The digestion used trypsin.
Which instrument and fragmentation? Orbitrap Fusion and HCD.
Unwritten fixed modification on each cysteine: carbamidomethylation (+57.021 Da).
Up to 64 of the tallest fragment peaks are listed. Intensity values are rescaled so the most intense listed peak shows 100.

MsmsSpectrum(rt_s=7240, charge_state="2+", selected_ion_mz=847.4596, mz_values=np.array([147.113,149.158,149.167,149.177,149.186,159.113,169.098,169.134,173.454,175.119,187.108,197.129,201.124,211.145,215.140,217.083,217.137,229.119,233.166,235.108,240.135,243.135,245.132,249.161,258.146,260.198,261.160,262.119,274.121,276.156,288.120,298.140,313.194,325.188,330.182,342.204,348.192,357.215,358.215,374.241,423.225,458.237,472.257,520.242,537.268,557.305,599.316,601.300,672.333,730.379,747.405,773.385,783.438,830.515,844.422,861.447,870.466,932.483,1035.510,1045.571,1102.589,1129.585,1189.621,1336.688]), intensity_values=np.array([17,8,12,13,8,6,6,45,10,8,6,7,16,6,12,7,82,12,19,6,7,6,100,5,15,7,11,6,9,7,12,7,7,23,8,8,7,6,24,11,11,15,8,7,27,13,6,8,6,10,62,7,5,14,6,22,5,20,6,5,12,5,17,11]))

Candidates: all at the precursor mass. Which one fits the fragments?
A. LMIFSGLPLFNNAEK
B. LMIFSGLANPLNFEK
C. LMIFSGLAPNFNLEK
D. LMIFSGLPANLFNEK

B, namely LMIFSGLANPLNFEK.

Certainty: high, 90%
Interpreted peaks:
b2: 245.132
a2: 217.137
y6: 747.405
y4: 537.268
b3: 358.215
internal-NPL: 325.188
y7: 861.447
y8: 932.483
internal-IF-28: 233.166
y1: 147.113
y11: 1189.621
y8-17^2: 458.237
y2-18: 258.146
y10: 1102.589
y3: 423.225
y12: 1336.688
internal-IF: 261.160
y6-17: 730.379
internal-IFS-18: 330.182
internal-PLNF: 472.257
internal-PLNFE: 601.300
internal-IFS: 348.192
y4-17: 520.242
y2: 276.156
y7-17: 844.422
internal-PL: 211.145
internal-NF: 262.119
internal-FS: 235.108
y9: 1045.571